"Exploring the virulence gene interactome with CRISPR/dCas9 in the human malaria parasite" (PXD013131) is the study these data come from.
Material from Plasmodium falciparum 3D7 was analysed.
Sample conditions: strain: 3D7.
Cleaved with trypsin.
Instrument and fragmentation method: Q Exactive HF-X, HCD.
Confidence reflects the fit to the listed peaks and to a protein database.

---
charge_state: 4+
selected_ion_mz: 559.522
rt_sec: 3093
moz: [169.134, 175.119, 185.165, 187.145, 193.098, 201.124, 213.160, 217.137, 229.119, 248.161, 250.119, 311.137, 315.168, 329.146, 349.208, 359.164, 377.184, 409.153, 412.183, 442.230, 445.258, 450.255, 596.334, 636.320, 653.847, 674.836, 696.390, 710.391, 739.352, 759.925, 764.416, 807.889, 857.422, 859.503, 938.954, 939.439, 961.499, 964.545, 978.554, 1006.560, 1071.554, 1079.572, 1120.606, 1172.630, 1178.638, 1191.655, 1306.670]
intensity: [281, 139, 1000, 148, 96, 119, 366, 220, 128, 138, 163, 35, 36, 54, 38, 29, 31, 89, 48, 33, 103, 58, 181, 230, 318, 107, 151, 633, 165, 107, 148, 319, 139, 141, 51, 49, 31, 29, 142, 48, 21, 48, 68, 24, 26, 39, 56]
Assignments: 175.119 (y1); 217.137 (a2); 445.258 (y7^2); 674.836 (y11^2); 739.352 (y12^2); 807.889 (y13^2); 857.422 (y14^2); 938.954 (y15^2)
Ranking: {"IMNYVHETNEDIMSNLRR": "90%"}
Modifications: none
Calculated mass: 2234.0572 Da
Matched intensity: 19%
Cleavages seen: 7 of 17
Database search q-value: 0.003
Order taken from the database: I1-N3, T8-D11, I12-R17